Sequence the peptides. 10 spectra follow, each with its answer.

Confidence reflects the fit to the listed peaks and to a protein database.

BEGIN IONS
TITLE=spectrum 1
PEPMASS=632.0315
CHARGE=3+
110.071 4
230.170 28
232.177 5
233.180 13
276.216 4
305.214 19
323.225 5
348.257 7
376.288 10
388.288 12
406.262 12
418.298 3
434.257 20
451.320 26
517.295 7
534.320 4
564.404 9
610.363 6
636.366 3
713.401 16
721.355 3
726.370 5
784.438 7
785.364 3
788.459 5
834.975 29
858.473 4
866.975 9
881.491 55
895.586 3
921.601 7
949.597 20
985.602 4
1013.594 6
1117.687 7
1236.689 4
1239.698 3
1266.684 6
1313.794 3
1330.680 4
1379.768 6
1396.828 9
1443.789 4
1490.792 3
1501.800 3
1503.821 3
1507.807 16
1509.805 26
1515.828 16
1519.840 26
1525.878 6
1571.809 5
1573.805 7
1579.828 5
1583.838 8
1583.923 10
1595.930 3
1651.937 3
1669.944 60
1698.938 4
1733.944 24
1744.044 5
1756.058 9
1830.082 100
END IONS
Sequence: [+304.2071]-EM[+15.9949]K[+304.2071]PAC[+45.9877]IK[+304.2071] (prob. 90%)
Observed mass: 1893.073 Da
Labelled peaks:
  305.214 whole tag
  406.262 a1
  434.257 b1
  451.320 y1
  517.295 b2-CH4SO
  564.404 y2
  713.401 y3
  784.438 y4
  881.491 y5
  949.597 b3-CH4SO
  985.602 a3
  1013.594 b3
  1117.687 b5-CH4SO
  1266.684 b6-CH4SO
  1313.794 y6
  1330.680 b6
  1379.768 b7-CH4SO
  1396.828 y7-CH4SO

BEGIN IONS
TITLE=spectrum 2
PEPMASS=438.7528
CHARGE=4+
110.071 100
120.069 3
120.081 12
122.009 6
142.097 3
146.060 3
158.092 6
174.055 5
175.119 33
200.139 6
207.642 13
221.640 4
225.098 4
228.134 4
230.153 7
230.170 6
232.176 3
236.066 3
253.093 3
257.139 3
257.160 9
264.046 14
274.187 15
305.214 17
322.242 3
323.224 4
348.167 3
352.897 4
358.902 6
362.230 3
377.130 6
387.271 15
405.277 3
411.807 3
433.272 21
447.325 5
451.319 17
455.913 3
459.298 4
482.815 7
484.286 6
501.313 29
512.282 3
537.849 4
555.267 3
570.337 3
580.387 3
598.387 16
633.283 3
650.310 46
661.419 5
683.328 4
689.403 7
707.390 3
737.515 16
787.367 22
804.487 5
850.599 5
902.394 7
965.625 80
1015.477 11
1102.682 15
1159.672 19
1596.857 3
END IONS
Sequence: [+304.2071]-K[+304.2071]LDHC[+45.9877]NIVR (prob. 90%)
Observed mass: 1750.982 Da
Labelled peaks:
  110.071 H immonium
  158.092 y1-NH3
  175.119 y1
  200.139 int(NI-CO)
  225.098 int(DH-CO)
  228.134 int(NI)
  253.093 int(DH)
  257.160 y2-NH3
  264.046 int(C[+45.9877]N)
  274.187 y2
  305.214 whole tag
  377.130 int(C[+45.9877]NI)
  387.271 y3
  455.913 b6 3+
  484.286 y4-NH3
  501.313 y4
  633.283 y5-NH3
  650.310 y5
  737.515 b1
  787.367 y6
  850.599 b2
  902.394 y7
  965.625 b3
  1015.477 y8
  1102.682 b4

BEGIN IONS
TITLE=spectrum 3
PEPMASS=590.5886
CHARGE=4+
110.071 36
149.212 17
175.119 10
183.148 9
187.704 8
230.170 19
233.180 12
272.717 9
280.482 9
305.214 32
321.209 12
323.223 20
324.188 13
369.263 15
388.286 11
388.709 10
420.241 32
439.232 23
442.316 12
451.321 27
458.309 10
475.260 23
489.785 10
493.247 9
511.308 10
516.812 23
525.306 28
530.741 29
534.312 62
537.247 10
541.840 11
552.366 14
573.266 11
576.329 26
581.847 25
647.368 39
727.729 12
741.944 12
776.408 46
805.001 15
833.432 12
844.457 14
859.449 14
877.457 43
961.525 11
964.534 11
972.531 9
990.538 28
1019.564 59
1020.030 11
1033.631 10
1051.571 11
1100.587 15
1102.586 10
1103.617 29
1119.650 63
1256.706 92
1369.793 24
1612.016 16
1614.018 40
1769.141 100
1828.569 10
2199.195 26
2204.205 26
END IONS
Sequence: [+304.2071]-DVGAETLLHSC[+45.9877]K[+304.2071]K[+304.2071] (prob. 90%)
Observed mass: 2358.325 Da
Labelled peaks:
  110.071 H immonium
  305.214 whole tag
  420.241 b1
  442.316 y2 2+
  451.321 y1
  516.812 y3 2+
  576.329 b3
  647.368 b4
  741.944 y7 2+
  776.408 b5
  859.449 b6-H2O
  877.457 b6
  972.531 b7-H2O
  990.538 b7
  1103.617 b8
  1119.650 y4
  1256.706 y5
  1369.793 y6

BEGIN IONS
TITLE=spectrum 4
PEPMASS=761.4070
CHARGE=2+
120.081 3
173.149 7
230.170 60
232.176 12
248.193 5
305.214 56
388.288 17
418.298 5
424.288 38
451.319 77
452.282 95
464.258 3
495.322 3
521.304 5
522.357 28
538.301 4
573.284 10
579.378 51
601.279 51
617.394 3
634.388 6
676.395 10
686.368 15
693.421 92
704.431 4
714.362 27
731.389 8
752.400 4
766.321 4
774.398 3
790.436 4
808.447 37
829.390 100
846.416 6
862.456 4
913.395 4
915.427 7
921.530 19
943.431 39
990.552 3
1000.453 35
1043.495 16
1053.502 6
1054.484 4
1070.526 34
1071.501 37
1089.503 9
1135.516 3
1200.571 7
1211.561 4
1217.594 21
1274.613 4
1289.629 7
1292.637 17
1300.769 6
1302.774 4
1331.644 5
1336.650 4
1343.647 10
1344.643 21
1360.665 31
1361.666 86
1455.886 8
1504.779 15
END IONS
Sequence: [+304.2071]-FC[+45.9877]LDNGAK[+304.2071] (prob. 90%)
Observed mass: 1520.799 Da
Labelled peaks:
  120.081 F immonium
  305.214 whole tag
  424.288 a1
  451.319 y1
  452.282 b1
  522.357 y2
  573.284 a2
  579.378 y3
  601.279 b2
  676.395 y4-NH3
  686.368 a3
  693.421 y4
  714.362 b3
  752.400 prec-H2O 2+
  790.436 y5-H2O
  808.447 y5
  829.390 b4
  921.530 y6
  943.431 b5
  1000.453 b6
  1043.495 a7
  1070.526 y7
  1071.501 b7

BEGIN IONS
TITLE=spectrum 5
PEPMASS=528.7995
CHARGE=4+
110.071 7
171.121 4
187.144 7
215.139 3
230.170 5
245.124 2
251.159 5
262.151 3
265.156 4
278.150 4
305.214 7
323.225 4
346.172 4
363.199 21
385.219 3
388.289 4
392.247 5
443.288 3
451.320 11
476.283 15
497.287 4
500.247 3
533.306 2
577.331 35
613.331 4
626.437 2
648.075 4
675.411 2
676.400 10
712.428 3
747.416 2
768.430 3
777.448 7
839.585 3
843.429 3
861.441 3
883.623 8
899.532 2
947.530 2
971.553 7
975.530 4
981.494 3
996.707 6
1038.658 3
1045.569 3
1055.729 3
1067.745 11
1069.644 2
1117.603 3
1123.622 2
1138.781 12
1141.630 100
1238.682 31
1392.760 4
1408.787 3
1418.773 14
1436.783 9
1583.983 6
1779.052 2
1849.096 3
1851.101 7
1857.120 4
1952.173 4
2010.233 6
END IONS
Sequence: (+304.21)-SHLDRIDPPTVTITSR (prob. 99%)
Precursor error: +1.4 ppm
Matched intensity: 64%
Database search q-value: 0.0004
Observed mass: 2111.169 Da
Labelled peaks:
  110.071 H immonium
  187.144 int(TI-CO)
  215.139 int(TI)
  245.124 y2-NH3
  262.151 y2
  265.156 b2 2+
  305.214 whole tag
  346.172 y3-NH3
  363.199 y3
  385.219 int(LDR)
  392.247 b1
  476.283 y4
  500.247 int(DRID)
  577.331 y5
  676.400 y6
  768.430 b11 2+
  777.448 y7
  971.553 y9
  1123.622 b7-H2O
  1141.630 b7
  1238.682 b8
  1408.787 a10
  1418.773 b10-H2O
  1436.783 b10

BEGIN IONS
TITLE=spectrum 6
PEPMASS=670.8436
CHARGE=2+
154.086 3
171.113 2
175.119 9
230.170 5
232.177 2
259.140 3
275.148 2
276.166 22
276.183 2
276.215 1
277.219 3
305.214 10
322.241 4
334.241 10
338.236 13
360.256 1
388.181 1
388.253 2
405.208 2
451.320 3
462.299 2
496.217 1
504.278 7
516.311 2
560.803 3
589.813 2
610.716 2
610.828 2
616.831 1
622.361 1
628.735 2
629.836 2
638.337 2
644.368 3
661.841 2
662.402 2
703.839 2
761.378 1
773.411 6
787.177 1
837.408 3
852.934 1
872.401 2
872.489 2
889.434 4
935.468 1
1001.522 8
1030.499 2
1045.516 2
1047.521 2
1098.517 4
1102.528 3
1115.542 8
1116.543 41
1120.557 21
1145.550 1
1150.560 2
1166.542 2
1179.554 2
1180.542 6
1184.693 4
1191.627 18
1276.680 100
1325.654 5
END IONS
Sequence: (+304.21)-M(+15.99)QQEVETR (prob. 90%)
Precursor error: -0.0 ppm
Matched intensity: 21%
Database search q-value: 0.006
Observed mass: 1339.673 Da
Labelled peaks:
  175.119 y1
  259.140 y2-NH3
  276.166 y2
  305.214 whole tag
  388.181 y3-NH3
  405.208 y3
  504.278 y4
  516.311 b2-CH4SO
  644.368 b3-CH4SO
  661.841 prec-H2O 2+
  761.378 y6
  773.411 b4-CH4SO
  837.408 b4
  889.434 y7
  1001.522 b6-CH4SO

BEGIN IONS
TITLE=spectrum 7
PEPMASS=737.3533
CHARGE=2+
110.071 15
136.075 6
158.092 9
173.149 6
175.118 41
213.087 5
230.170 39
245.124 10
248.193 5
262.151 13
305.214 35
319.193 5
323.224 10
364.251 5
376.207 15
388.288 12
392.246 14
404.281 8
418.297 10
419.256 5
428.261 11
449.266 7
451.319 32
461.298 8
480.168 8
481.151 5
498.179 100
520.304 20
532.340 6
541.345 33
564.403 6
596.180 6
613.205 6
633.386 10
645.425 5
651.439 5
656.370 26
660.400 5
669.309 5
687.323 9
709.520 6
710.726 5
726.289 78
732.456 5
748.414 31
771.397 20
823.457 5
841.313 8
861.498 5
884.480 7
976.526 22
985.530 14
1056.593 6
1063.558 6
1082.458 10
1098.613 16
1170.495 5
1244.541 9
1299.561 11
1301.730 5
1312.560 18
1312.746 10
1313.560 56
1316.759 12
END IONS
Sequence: [+304.2071]-SGALDLDSC[+45.9877]SR (prob. 90%)
Observed mass: 1472.692 Da
Labelled peaks:
  158.092 y1-NH3
  175.118 y1
  245.124 y2-NH3
  262.151 y2
  305.214 whole tag
  364.251 a1
  392.246 b1
  449.266 b2
  480.168 y4-H2O
  481.151 y4-NH3
  498.179 y4
  520.304 b3
  596.180 y5-NH3
  613.205 y5
  633.386 b4
  726.289 y6
  748.414 b5
  841.313 y7
  861.498 b6
  976.526 b7
  1063.558 b8
  1082.458 y10

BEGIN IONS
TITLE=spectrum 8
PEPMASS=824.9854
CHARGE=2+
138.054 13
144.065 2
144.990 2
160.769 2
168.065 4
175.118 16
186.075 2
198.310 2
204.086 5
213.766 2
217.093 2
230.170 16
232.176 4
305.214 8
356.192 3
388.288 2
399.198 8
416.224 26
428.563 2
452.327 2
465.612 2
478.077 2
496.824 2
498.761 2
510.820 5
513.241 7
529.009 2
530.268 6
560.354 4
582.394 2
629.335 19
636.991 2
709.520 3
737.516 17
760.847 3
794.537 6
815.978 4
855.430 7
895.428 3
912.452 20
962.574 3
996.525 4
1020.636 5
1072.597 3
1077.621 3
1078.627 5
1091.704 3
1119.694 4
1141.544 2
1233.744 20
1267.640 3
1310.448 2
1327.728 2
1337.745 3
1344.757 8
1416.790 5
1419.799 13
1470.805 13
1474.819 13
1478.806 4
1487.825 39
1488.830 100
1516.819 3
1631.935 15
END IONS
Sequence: (+304.21)-K(+304.21)GPEVNPGSR (prob. 99%)
Precursor error: +0.5 ppm
Matched intensity: 36%
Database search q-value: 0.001
Observed mass: 1647.956 Da
Labelled peaks:
  175.118 y1
  305.214 whole tag
  399.198 y4-NH3
  416.224 y4
  513.241 y5-NH3
  530.268 y5
  560.354 b5 2+
  629.335 y6
  709.520 a1
  737.516 b1
  794.537 b2
  815.978 prec-H2O 2+
  855.430 y8
  895.428 y9-NH3
  912.452 y9
  1020.636 b4
  1091.704 a5
  1119.694 b5
  1233.744 b6

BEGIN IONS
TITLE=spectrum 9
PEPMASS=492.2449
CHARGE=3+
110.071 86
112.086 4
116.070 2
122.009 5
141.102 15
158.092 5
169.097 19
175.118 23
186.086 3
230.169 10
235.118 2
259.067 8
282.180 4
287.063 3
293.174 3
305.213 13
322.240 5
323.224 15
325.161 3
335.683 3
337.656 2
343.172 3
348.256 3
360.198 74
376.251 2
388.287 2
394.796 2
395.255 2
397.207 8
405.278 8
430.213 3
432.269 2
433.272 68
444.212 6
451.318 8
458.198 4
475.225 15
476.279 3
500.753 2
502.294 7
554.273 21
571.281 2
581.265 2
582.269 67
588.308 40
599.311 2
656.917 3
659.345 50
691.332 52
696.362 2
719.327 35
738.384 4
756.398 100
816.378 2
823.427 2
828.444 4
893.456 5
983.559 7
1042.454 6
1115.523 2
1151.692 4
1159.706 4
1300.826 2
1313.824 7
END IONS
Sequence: [+304.2071]-QC[+45.9877]HPALDGQR (prob. 90%)
Observed mass: 1473.713 Da
Labelled peaks:
  110.071 H immonium
  112.086 R-NH3 immonium
  141.102 int(PA-CO)
  158.092 y1-NH3
  169.097 int(PA)
  175.118 y1
  186.086 int(GQ)
  235.118 int(HP)
  259.067 int(C[+45.9877]H-CO)
  282.180 int(PAL)
  287.063 int(C[+45.9877]H)
  305.213 whole tag
  343.172 y3-NH3
  360.198 y3
  397.207 int(PALD)
  405.278 a1
  433.272 b1
  444.212 b5 2+
  458.198 y4-NH3
  475.225 y4
  500.753 b6 2+
  554.273 a2
  571.281 y5-NH3
  582.269 b2
  588.308 y5
  659.345 y6
  691.332 a3
  719.327 b3
  738.384 y7-H2O
  756.398 y7
  816.378 b4
  893.456 y8
  1042.454 y9
  1115.523 b7

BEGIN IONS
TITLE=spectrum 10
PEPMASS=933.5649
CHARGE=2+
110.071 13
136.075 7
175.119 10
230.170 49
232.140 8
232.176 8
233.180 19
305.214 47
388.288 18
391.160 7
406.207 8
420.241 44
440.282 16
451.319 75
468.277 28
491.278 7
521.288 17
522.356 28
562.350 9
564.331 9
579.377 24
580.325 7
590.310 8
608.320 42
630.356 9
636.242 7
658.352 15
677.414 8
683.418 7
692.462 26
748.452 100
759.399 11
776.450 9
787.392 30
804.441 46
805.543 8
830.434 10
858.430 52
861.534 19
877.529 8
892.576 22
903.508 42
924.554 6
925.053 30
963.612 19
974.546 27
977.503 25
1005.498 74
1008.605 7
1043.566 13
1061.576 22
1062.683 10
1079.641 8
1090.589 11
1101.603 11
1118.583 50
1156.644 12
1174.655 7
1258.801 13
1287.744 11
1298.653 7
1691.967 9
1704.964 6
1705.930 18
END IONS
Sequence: (+304.21)-DTSPVVASLLQK(+304.21) (prob. 99%)
Precursor error: +1.8 ppm
Matched intensity: 45%
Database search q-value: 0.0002
Observed mass: 1865.115 Da
Labelled peaks:
  305.214 whole tag
  420.241 b1
  451.319 y1
  521.288 b2
  562.350 y2-NH3
  579.377 y2
  580.325 a3
  590.310 b3-H2O
  608.320 b3
  692.462 y3
  776.450 a5
  804.441 b5
  805.543 y4
  892.576 y5
  903.508 b6
  924.554 prec-H2O 2+
  925.053 prec-NH3 2+
  963.612 y6
  974.546 b7
  1043.566 b8-H2O
  1061.576 b8
  1062.683 y7
  1156.644 b9-H2O
  1174.655 b9
  1258.801 y9
  1287.744 b10

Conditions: Sample organism: Mus musculus. The digest was prepared with trypsin. Tandem mass spectra were obtained on Orbitrap Fusion Lumos.